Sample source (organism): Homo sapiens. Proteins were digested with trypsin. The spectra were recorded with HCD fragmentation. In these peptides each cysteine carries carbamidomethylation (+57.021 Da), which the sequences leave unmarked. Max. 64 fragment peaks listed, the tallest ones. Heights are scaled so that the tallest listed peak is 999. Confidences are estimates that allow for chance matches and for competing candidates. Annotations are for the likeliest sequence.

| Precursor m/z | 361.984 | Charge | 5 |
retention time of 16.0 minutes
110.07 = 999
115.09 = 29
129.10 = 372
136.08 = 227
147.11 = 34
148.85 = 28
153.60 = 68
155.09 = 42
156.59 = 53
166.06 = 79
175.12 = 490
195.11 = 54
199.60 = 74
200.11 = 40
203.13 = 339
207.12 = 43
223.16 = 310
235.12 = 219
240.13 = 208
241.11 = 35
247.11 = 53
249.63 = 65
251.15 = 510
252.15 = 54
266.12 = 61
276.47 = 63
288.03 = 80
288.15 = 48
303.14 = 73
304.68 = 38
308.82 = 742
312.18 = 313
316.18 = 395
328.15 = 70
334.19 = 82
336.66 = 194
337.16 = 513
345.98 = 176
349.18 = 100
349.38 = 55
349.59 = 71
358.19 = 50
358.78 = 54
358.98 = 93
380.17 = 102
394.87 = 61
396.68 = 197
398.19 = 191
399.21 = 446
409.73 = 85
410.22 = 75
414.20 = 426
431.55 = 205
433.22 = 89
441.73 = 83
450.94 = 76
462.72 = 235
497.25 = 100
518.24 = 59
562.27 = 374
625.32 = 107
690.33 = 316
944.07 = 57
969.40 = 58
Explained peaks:
mz,ion
110.07,immonium H
136.08,immonium Y
156.59,y2²⁺
175.12,y1
199.60,b3²⁺
200.11,y3²⁺
207.12,internal PH-CO
223.16,a2
235.12,internal PH
247.11,internal M[+15.9949]V
251.15,b2
266.12,internal HQ
276.47,y6³⁺
308.82,y7³⁺
312.18,y2
334.19,b3-CH4SO
336.66,y5-H2O²⁺
337.16,y5-NH3²⁺
349.18,parent-CH4SO⁵⁺
349.38,parent-CH4SO⁵⁺ isotope
349.59,parent-CH4SO⁵⁺ 2nd isotope
380.17,b3-H2O
398.19,b3
399.21,y3
414.20,y6²⁺
433.22,b7-NH3²⁺
441.73,b7²⁺
462.72,y7²⁺
497.25,b4
518.24,y8-H2O²⁺
562.27,y4
625.32,b5
690.33,y5
Peptide: HLM[+15.9949]VQKEPHQYSHR (confidence 99%)
Mods: oxidation on M3
Share of listed intensity explained: 70%
Bonds covered: 11 of 13
From protein: GTP-binding protein GEM (GEM, P55040)
Taxon: Homo sapiens
Observed mass: 1804.884 Da
Residues the ladder does not order: H1-L2, K6-E7